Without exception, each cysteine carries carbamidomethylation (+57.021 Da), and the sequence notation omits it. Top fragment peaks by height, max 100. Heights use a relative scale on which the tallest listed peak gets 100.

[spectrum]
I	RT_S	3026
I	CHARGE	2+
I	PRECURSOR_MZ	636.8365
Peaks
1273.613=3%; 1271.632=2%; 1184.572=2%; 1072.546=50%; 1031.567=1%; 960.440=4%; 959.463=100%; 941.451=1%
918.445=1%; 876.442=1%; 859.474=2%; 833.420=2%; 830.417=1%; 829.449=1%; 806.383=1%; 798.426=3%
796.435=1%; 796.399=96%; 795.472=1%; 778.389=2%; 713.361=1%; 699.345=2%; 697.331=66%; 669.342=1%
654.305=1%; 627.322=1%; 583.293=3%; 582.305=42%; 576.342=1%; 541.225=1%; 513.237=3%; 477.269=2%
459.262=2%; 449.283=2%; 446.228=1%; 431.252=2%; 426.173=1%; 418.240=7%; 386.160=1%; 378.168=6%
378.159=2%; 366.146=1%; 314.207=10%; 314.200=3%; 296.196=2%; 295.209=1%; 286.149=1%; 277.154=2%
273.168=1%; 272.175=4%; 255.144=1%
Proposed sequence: SLLYVDYFPR (prob. 0.99)
Monoisotopic mass: 1271.6550 Da; Mass error: +2.7 ppm; Bonds covered: 6 of 9; Measured neutral mass: 1271.658 Da; Residues whose order the peaks leave open: S1-L2, Y7-F8, P9-R10
Assigned peaks: y7 = 959.463; y6 = 796.399; y5 = 697.331; y8 = 1072.546; y4 = 582.305; b3 = 314.207; int. YVD = 378.168; y2 = 272.175; b4 = 477.269; y6-18 = 778.389; b3-18 = 296.196; int. LY = 277.154; b4-18 = 459.262; b5 = 576.342; y2-17 = 255.144; y7-18 = 941.451

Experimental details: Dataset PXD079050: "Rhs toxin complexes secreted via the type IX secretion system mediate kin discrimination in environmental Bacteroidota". Material from Chryseobacterium nematophagum was analysed. The sample: material: culture supernatant (secreted proteins); time: overnight culture; extract: TCA precipitation. Proteolysis was carried out with trypsin. The peptides were measured on timsTOF HT.